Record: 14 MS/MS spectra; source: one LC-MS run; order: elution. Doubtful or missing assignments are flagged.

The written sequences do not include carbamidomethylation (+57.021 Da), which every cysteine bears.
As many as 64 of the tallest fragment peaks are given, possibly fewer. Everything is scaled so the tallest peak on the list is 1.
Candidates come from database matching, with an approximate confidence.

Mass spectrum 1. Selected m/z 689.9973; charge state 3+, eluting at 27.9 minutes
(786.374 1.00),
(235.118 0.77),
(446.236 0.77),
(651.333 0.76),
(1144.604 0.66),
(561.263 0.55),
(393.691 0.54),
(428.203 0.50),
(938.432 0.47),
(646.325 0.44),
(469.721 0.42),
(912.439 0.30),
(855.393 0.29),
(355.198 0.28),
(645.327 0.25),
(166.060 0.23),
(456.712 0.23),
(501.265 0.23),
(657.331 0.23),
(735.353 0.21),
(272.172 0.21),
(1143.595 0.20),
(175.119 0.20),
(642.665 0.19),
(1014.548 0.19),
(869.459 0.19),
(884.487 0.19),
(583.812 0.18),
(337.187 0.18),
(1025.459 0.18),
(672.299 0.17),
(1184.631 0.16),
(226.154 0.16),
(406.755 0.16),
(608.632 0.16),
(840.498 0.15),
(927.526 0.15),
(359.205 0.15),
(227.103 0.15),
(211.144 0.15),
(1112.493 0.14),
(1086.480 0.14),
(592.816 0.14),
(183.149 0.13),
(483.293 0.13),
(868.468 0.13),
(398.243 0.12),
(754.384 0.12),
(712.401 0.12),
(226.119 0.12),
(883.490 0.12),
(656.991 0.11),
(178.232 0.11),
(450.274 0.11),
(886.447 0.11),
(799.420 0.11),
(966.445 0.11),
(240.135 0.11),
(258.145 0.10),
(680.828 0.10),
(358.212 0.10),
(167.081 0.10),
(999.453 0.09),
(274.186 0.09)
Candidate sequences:
1) KPEKPLFSSTS(ph)PQDSSPR (0.65)
2) KPEKPLFSS(ph)TSPQDSSPR (0.20)
3) KPEKPLFSST(ph)SPQDSSPR (0.10)
The peaks do not settle the modification site.
Assignments for the leading candidate: 175.119 -> y1, 183.149 -> PL-CO internal, 211.144 -> PL internal, 226.119 -> PQ internal, 226.154 -> b2, 227.103 -> PE internal, 240.135 -> EK-H2O internal, 258.145 -> EK internal, 272.172 -> y2, 337.187 -> b3-H2O, 355.198 -> b3, 358.212 -> PLF internal, 359.205 -> y3, 393.691 -> y7^2, 428.203 -> y8-H3PO4^2, 446.236 -> y4, 483.293 -> b4, 561.263 -> y5, 592.816 -> b11-H3PO4^2, 657.331 -> p-H3PO4^3, 672.299 -> y6-NH3, 712.401 -> PEKPLF internal, 786.374 -> y7, 840.498 -> b7, 855.393 -> b15^2, 927.526 -> b8, 938.432 -> b17-H2O^2, 1184.631 -> b11-H3PO4

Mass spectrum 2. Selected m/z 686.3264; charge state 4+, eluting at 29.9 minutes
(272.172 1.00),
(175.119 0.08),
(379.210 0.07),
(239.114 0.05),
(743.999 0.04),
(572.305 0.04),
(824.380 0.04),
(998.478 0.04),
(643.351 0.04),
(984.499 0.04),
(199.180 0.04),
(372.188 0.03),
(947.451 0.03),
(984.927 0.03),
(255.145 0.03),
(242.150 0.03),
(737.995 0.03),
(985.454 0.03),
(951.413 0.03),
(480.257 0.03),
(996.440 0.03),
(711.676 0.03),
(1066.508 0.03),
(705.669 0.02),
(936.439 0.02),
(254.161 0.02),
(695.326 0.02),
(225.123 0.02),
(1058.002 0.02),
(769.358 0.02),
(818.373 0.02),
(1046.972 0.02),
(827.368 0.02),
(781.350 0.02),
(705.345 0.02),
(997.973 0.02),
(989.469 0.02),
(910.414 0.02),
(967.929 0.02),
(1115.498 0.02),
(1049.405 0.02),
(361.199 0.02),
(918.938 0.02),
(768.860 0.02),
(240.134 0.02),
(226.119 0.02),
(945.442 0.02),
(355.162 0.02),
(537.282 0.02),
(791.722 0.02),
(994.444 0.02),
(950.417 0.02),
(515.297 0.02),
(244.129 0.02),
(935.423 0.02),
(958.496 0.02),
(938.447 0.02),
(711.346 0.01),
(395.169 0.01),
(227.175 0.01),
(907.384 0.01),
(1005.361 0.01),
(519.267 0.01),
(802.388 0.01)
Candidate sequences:
1) LQHTGPADDGATRS(ph)PSIDSIQKDPR (0.80)
2) LQHTGPADDGAT(ph)RSPSIDSIQKDPR (0.10)
3) LQHTGPADDGATRSPS(ph)IDSIQKDPR (0.05)
The peaks do not settle the modification site.
Assignments for the leading candidate: 175.119 -> y1, 225.123 -> b2-NH3, 226.119 -> GPA internal, 239.114 -> HT internal, 242.150 -> b2, 244.129 -> KD internal, 254.161 -> y2-H2O, 255.145 -> y2-NH3, 272.172 -> y2, 361.199 -> b3-H2O, 372.188 -> QKD internal, 379.210 -> b3, 480.257 -> b4, 515.297 -> y4, 519.267 -> b5-H2O, 537.282 -> b5, 643.351 -> y5, 695.326 -> b14-H3PO4^2, 802.388 -> b8-H2O, 824.380 -> b23^3, 935.423 -> b9, 950.417 -> b18^2, 958.496 -> y8, 984.927 -> b19-H2O^2

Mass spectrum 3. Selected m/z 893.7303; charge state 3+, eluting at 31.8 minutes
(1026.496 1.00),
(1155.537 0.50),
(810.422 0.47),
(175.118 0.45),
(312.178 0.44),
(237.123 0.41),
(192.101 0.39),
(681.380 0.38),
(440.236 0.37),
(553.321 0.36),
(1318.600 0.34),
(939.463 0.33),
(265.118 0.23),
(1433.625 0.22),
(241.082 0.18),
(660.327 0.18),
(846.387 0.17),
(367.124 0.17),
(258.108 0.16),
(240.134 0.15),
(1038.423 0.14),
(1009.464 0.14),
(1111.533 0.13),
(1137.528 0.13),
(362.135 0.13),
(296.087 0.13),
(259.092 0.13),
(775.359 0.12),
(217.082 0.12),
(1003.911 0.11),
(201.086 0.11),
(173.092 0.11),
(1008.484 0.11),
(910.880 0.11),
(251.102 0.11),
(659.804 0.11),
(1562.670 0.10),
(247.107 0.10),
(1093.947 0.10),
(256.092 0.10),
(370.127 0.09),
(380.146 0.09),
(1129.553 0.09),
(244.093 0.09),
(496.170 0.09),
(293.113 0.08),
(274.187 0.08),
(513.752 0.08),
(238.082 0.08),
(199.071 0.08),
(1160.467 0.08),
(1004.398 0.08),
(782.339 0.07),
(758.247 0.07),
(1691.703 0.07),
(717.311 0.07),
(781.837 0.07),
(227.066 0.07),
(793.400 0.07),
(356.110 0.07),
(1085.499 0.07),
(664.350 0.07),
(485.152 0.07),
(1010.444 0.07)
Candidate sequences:
1) AEGYEKTDDVSEKTS(ph)LADQEEVR (0.55)
2) AEGYEKTDDVSEKT(ph)SLADQEEVR (0.25)
The peaks do not settle the modification site.
Assignments for the leading candidate: 173.092 -> a2, 175.118 -> y1, 201.086 -> b2, 258.108 -> b3, 274.187 -> y2, 660.327 -> y5, 775.359 -> y6, 846.387 -> y7, 1129.553 -> y10-H3PO4

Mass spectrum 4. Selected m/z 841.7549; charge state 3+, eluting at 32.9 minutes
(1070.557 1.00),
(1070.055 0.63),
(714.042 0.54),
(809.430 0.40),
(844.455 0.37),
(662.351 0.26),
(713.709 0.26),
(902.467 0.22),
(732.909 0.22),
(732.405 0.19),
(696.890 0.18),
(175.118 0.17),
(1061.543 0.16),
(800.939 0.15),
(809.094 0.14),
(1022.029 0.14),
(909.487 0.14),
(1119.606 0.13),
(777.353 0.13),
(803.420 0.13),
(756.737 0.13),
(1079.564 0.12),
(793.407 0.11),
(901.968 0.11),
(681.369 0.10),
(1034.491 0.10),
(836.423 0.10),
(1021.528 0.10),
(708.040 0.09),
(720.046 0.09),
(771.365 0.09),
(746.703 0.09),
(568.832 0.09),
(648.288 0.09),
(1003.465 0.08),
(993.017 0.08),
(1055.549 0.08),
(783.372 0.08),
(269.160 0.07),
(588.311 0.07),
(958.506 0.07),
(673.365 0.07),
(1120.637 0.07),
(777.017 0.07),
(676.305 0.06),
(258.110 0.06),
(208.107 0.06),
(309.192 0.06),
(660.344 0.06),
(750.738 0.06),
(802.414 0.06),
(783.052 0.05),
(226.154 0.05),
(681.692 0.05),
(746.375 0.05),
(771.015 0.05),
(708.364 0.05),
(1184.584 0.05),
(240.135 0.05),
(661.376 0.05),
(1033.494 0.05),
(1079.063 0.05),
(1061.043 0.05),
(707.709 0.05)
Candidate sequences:
1) GTKPGS(ph)LDSHAAGQPLPRPSVSQR (0.98)
Assignments: 175.118 -> y1, 269.160 -> b3-H2O, 568.832 -> y10^2, 661.376 -> y12^2, 673.365 -> y6, 696.890 -> y13^2, 732.405 -> y14^2, 732.909 -> y14^2+i, 800.939 -> y15^2, 809.094 -> p-H3PO4^3, 809.430 -> p-H3PO4^3+i, 844.455 -> y16^2, 901.968 -> y17^2, 902.467 -> y17^2+i, 909.487 -> y8-NH3, 958.506 -> y18^2, 993.017 -> y19-H3PO4^2, 1021.528 -> y20-H3PO4^2, 1022.029 -> y20-H3PO4^2+i, 1070.055 -> y21-H3PO4^2, 1070.557 -> y21-H3PO4^2+i

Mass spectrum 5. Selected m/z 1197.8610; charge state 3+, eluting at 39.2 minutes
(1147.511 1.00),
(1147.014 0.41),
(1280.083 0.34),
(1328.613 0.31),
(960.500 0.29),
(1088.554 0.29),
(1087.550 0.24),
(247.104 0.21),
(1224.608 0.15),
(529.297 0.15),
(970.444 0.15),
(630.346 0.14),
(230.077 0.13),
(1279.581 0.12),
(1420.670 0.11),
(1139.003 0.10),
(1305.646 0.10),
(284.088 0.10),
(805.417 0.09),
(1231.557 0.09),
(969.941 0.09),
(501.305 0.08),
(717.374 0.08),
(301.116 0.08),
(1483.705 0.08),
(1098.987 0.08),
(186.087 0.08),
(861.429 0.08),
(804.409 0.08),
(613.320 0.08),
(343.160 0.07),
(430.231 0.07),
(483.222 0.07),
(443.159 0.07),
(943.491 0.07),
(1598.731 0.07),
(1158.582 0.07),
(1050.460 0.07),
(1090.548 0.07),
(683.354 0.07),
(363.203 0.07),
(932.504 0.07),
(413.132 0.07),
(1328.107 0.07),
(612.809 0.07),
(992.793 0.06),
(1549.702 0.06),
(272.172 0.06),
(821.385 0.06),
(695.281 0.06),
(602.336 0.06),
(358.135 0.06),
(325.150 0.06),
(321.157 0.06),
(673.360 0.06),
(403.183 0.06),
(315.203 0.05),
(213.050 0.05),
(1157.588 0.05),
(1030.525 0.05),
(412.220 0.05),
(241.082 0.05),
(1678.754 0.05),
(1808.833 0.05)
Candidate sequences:
1) GTPSGTPATS(ph)PPPAPPCPQDDCVHGSAAQASATAPR (0.50)
2) GTPSGT(ph)PATSPPPAPPCPQDDCVHGSAAQASATAPR (0.25)
3) GTPSGTPAT(ph)SPPPAPPCPQDDCVHGSAAQASATAPR (0.05)
4) GT(ph)PSGTPATSPPPAPPCPQDDCVHGSAAQASATAPR (0.05)
The peaks do not settle the modification site.
Assignments for the leading candidate: 272.172 -> y2, 325.150 -> b4-H2O, 343.160 -> b4, 363.203 -> PPPA internal, 483.222 -> b6-H2O, 602.336 -> y6, 612.809 -> y13^2, 673.360 -> y7, 695.281 -> PPCPQD internal, 943.491 -> y10, 969.941 -> y19^2, 970.444 -> y19^2+i, 1030.525 -> y11, 1087.550 -> y12, 1088.554 -> y12+i, 1147.014 -> y22^2, 1147.511 -> y22^2+i, 1224.608 -> y13, 1279.581 -> y25^2, 1280.083 -> y25^2+i, 1328.107 -> y26^2, 1483.705 -> y15, 1598.731 -> y16

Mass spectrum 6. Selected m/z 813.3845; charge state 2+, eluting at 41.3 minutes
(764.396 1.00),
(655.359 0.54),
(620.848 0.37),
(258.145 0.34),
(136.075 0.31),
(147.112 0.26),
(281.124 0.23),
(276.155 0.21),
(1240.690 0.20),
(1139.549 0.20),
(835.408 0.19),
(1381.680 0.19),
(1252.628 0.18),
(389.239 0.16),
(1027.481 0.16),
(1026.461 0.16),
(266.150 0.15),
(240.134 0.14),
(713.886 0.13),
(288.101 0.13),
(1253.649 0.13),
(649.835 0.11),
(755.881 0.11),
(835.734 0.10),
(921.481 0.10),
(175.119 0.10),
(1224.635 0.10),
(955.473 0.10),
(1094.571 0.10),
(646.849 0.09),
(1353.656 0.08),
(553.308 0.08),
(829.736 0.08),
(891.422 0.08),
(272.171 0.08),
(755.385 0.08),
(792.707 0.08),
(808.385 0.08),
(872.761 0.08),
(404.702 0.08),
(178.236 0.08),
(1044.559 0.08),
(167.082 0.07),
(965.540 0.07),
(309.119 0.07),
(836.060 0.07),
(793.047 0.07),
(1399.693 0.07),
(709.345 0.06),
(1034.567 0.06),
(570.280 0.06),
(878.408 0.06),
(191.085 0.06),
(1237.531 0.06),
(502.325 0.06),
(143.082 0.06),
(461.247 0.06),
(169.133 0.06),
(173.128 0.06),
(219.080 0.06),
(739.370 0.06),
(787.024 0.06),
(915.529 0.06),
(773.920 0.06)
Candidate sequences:
1) SMS(ph)PVERQELLEK (0.99)
Assignments: 147.112 -> y1, 191.085 -> a2, 219.080 -> b2, 258.145 -> y2-H2O, 276.155 -> y2, 288.101 -> b3-H3PO4, 389.239 -> y3, 502.325 -> y4, 570.280 -> b10-H3PO4^2, 620.848 -> y10^2, 655.359 -> y11-H3PO4^2, 739.370 -> PVERQE internal, 764.396 -> p-H3PO4^2, 915.529 -> y7, 1026.461 -> b9-H3PO4, 1044.559 -> y8, 1139.549 -> b10-H3PO4, 1237.531 -> b10, 1240.690 -> y10, 1252.628 -> b11-H3PO4, 1381.680 -> b12-H3PO4

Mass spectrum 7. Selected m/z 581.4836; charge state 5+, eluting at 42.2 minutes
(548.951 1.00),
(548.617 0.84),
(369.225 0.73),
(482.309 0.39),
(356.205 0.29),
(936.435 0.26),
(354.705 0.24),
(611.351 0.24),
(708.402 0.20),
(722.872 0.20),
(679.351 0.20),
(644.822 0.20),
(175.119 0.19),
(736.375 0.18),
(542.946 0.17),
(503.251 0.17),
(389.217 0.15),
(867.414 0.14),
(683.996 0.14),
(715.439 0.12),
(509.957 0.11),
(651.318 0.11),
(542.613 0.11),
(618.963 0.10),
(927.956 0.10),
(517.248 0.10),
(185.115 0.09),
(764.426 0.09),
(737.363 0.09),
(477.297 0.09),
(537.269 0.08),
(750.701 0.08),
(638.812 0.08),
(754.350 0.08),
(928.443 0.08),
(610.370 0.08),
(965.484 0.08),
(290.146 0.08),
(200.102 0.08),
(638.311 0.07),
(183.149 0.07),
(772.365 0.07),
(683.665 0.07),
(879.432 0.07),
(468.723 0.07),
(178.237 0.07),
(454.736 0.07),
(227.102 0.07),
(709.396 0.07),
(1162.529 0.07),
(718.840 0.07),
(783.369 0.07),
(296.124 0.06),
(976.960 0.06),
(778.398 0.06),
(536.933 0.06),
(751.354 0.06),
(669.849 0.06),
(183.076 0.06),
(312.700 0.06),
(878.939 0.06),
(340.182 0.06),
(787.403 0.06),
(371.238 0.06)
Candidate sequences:
1) LADVSAPSGGPPPPHSPYSGPPSRGS(ph)PVR (0.50)
2) LADVSAPSGGPPPPHSPY(ph)SGPPSRGSPVR (0.15)
3) LADVSAPSGGPPPPHSPYS(ph)GPPSRGSPVR (0.10)
4) LADVSAPSGGPPPPHSPYSGPPS(ph)RGSPVR (0.10)
The peaks do not settle the modification site.
Assignments for the leading candidate: 175.119 -> y1, 371.238 -> y3, 618.963 -> y17^3, 651.318 -> y18^3, 669.849 -> y13-H3PO4^2, 683.665 -> y19^3, 683.996 -> y19^3+i, 718.840 -> y13^2, 750.701 -> y22^3, 751.354 -> y6, 878.939 -> y17-H3PO4^2, 936.435 -> b20^2

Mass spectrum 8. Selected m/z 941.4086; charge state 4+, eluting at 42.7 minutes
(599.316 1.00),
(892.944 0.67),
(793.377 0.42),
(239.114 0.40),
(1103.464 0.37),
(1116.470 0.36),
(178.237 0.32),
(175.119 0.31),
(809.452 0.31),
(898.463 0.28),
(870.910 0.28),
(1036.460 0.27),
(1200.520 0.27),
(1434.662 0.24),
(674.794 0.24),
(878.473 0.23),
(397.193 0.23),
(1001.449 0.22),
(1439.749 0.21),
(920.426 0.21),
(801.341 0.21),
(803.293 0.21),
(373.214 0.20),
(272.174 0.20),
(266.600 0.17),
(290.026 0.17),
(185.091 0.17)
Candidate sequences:
1) HTSSSGAAEGASCSERPAGSLACPSPNCS(ph)PLPETPR (0.85)
Assignments: 175.119 -> y1, 185.091 -> PS internal, 239.114 -> b2, 272.174 -> y2, 599.316 -> y5, 809.452 -> y7, 878.473 -> y8-H3PO4, 1036.460 -> b22^2, 1116.470 -> b23^2

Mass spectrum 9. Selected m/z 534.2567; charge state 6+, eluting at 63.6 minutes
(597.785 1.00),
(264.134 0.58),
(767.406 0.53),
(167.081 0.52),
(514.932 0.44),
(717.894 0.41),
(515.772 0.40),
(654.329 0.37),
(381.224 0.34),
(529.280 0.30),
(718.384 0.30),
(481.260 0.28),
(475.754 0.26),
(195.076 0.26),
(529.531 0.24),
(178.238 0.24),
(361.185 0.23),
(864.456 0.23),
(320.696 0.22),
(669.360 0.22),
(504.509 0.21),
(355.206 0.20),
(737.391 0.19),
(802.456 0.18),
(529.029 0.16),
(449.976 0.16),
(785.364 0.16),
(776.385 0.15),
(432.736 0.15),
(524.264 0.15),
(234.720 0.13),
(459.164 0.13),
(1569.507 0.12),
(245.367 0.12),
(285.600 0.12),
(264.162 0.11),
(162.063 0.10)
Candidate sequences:
1) VKEVHDELEDLPS(ph)PPPPLS(ph)PPPTTSPHK (0.90)
Assignments: 381.224 -> y3, 432.736 -> y8^2, 459.164 -> PS(ph)PP internal, 475.754 -> b8^2, 481.260 -> y9^2, 515.772 -> y10-H3PO4^2, 597.785 -> b10^2, 654.329 -> b11^2, 669.360 -> y13-H3PO4^2, 717.894 -> y14-H3PO4^2, 767.406 -> y7, 864.456 -> y8

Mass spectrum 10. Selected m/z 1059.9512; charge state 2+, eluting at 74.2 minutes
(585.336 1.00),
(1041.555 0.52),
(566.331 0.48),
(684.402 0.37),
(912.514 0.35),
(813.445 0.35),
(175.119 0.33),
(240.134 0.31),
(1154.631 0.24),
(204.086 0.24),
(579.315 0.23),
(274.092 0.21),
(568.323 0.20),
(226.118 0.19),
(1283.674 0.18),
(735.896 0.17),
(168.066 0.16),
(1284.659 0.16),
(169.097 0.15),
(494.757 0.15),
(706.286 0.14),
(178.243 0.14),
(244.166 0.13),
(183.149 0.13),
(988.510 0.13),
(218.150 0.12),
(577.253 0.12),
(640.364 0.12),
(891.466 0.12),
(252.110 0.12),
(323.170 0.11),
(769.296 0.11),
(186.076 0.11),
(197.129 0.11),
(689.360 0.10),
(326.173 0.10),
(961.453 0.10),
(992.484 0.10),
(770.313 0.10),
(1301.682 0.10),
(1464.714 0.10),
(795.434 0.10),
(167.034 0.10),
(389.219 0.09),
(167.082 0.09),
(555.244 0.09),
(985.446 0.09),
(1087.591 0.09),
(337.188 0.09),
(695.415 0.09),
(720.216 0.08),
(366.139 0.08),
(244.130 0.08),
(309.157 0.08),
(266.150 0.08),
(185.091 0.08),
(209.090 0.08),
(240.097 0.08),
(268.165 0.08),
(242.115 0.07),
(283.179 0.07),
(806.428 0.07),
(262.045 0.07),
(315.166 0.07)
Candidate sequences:
1) AVDS(ph)S(ph)SEEIEVEVPVVDR (0.40)
2) AVDSS(ph)S(ph)EEIEVEVPVVDR (0.30)
3) AVDS(ph)SS(ph)EEIEVEVPVVDR (0.25)
The peaks do not settle the modification site.
Assignments for the leading candidate: 175.119 -> y1, 326.173 -> EVP internal, 585.336 -> y5, 684.402 -> y6, 795.434 -> y7-H2O, 813.445 -> y7, 912.514 -> y8, 1041.555 -> y9, 1154.631 -> y10, 1283.674 -> y11

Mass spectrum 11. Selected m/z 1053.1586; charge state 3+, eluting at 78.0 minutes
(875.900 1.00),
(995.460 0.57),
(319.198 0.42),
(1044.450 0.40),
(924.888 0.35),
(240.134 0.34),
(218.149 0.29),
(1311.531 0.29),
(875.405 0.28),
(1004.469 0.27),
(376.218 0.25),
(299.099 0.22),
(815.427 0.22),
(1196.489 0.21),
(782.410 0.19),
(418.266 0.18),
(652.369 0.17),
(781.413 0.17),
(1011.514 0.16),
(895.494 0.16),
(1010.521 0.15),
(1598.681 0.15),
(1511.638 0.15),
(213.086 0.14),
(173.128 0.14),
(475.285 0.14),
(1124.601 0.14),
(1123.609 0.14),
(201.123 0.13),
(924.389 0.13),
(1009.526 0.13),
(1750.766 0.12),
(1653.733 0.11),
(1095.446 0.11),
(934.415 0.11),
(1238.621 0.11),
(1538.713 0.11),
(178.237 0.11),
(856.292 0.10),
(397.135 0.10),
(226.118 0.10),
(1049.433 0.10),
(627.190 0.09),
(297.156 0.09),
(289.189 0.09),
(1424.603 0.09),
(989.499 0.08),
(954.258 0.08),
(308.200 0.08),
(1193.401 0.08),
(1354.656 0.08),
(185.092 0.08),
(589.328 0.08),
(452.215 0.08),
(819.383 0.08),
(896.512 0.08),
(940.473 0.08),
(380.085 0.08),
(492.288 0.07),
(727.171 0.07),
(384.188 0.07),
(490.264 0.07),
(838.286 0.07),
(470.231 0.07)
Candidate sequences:
1) TVPSPPIS(ph)PQALVEGENDEQSSPDQVSAAK (0.30)
2) TVPS(ph)PPISPQALVEGENDEQSSPDQVSAAK (0.25)
3) TVPSPPISPQALVEGENDEQSS(ph)PDQVSAAK (0.05)
The peaks do not settle the modification site.
Assignments for the leading candidate: 173.128 -> a2, 201.123 -> b2, 218.149 -> y2, 289.189 -> y3, 376.218 -> y4, 475.285 -> y5, 815.427 -> y8, 989.499 -> y10

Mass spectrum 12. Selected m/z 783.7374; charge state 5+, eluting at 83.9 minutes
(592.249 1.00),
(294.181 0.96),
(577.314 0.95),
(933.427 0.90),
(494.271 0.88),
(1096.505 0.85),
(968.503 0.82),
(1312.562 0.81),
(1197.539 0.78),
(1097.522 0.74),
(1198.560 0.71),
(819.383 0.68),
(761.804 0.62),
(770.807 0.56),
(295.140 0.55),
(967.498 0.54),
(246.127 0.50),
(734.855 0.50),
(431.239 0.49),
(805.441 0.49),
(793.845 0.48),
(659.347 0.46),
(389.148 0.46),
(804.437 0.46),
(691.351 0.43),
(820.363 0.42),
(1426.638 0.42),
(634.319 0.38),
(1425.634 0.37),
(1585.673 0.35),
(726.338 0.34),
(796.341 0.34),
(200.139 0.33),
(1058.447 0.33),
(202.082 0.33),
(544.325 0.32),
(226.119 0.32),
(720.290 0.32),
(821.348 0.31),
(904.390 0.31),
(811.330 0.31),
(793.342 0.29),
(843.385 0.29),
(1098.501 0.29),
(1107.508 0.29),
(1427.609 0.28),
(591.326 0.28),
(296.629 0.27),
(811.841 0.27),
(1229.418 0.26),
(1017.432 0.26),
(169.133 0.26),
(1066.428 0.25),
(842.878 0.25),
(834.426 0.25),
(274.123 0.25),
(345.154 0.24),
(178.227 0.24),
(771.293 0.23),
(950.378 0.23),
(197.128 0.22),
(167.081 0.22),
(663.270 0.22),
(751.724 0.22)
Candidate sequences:
1) AKS(ph)PQPPVEEEDEHFDDTVVCLDTYNCDLHFK (0.99)
Assignments: 200.139 -> b2, 294.181 -> y2, 296.629 -> b5^2, 345.154 -> b6^2, 389.148 -> CLD internal, 431.239 -> y3, 494.271 -> b5-H3PO4, 544.325 -> y4, 591.326 -> b6-H3PO4, 592.249 -> b5, 659.347 -> y5, 793.342 -> y12^2, 793.845 -> y12^2+i, 819.383 -> y6, 842.878 -> y13^2, 843.385 -> y13^2+i, 933.427 -> y7, 1017.432 -> b18-H3PO4^2, 1066.428 -> b18^2, 1197.539 -> y9, 1312.562 -> y10, 1425.634 -> y11, 1426.638 -> y11+i, 1585.673 -> y12

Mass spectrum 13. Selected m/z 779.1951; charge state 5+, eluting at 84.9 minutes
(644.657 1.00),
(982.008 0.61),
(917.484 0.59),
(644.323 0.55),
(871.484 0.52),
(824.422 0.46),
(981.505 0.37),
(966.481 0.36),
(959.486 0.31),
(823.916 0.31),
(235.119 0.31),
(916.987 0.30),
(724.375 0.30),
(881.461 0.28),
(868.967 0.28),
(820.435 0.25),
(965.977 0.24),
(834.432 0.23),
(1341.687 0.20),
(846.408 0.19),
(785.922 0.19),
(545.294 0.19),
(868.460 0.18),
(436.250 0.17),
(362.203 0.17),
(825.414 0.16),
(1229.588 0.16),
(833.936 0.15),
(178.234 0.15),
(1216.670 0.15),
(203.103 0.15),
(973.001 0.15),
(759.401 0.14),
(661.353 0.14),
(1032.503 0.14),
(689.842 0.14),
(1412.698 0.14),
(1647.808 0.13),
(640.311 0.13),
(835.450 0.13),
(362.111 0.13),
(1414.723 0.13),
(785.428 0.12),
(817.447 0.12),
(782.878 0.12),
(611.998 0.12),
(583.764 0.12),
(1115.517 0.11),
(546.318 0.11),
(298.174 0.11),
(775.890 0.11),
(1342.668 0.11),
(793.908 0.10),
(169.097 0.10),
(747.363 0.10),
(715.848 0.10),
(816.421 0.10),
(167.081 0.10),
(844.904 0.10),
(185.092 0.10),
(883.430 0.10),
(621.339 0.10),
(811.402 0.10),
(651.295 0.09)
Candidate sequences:
1) TTIPHALLTWRPTSGEAEPPS(ph)PSAVSEKPLDAISQK (0.50)
2) TTIPHALLTWRPTSGEAEPPSPSAVS(ph)EKPLDAISQK (0.30)
3) TTIPHALLTWRPTSGEAEPPSPS(ph)AVSEKPLDAISQK (0.10)
The peaks do not settle the modification site.
Assignments for the leading candidate: 185.092 -> b2-H2O, 203.103 -> b2, 298.174 -> b3-H2O, 362.111 -> PPS(ph) internal, 362.203 -> y3, 436.250 -> y8^2, 546.318 -> y5, 621.339 -> b6, 644.323 -> y18^3, 644.657 -> y18^3+i, 661.353 -> y6, 785.428 -> y15^2, 868.460 -> y17-H3PO4^2, 868.967 -> y17-H3PO4^2+i, 871.484 -> y8, 881.461 -> b16^2, 916.987 -> b17^2, 917.484 -> b17^2+i, 965.977 -> y18^2, 966.481 -> y18^2+i, 973.001 -> b18-NH3^2, 981.505 -> b18^2, 982.008 -> b18^2+i

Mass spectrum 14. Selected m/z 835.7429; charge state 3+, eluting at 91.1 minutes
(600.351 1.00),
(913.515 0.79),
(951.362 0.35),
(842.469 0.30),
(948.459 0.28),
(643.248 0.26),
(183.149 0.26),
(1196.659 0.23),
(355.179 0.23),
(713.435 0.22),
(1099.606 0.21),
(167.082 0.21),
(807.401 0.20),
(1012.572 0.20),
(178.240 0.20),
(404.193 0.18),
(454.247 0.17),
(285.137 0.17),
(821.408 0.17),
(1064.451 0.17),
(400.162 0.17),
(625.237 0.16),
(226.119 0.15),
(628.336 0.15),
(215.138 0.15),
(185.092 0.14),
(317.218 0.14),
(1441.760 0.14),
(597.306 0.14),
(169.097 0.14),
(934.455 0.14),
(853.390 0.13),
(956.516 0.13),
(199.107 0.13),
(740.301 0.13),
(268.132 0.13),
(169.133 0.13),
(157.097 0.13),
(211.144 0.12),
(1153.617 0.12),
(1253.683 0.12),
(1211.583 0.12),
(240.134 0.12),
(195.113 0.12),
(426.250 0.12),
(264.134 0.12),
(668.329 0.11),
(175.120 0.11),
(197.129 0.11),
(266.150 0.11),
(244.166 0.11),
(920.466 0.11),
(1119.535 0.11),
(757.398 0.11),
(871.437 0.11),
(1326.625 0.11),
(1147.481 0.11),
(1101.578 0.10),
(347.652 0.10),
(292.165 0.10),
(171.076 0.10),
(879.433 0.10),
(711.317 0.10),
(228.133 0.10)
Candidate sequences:
1) FHDSSS(ph)PLLTSGPSVAELPWAVK (0.65)
2) FHDSS(ph)SPLLTSGPSVAELPWAVK (0.15)
3) FHDS(ph)SSPLLTSGPSVAELPWAVK (0.15)
The peaks do not settle the modification site.
Assignments for the leading candidate: 157.097 -> PS-CO internal, 167.082 -> PS-H2O internal, 183.149 -> PL-CO internal, 185.092 -> PS internal, 197.129 -> LT-H2O internal, 211.144 -> PL internal, 215.138 -> LT internal, 285.137 -> b2, 292.165 -> y5-NH3^2, 317.218 -> y3, 355.179 -> PWA internal, 400.162 -> b3, 454.247 -> PWAV internal, 600.351 -> y5, 643.248 -> b6-H3PO4, 713.435 -> y6, 740.301 -> b7-H3PO4, 842.469 -> y7, 853.390 -> b8-H3PO4, 913.515 -> y8, 951.362 -> b8, 1012.572 -> y9, 1064.451 -> b9, 1099.606 -> y10, 1147.481 -> b10-H2O, 1196.659 -> y11, 1211.583 -> b12-H3PO4, 1253.683 -> y12, 1441.760 -> y14

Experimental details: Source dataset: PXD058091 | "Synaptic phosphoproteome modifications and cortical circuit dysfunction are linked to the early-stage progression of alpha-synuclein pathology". The biological source of the sample is Mus musculus. Mice were injected in the cortex or striatum with mouse alpha-synuclein preformed fibrils (PFFs) or monomeric alpha-synuclein as control to model early synucleinopathy. Phosphoproteomics of sensorimotor cortex homogenates 3 months post-injection compares PFF- versus monomer-injected animals for each injection site. Sample details: strain: C57; material: sensorimotor cortex homogenate; treatment: alpha-synuclein preformed fibrils; time: 3 months post-injection; extract: phosphopeptide enrichment (PolyMAC). Protease: trypsin. Acquisition details: instrument Orbitrap Fusion Lumos, fragmentation HCD.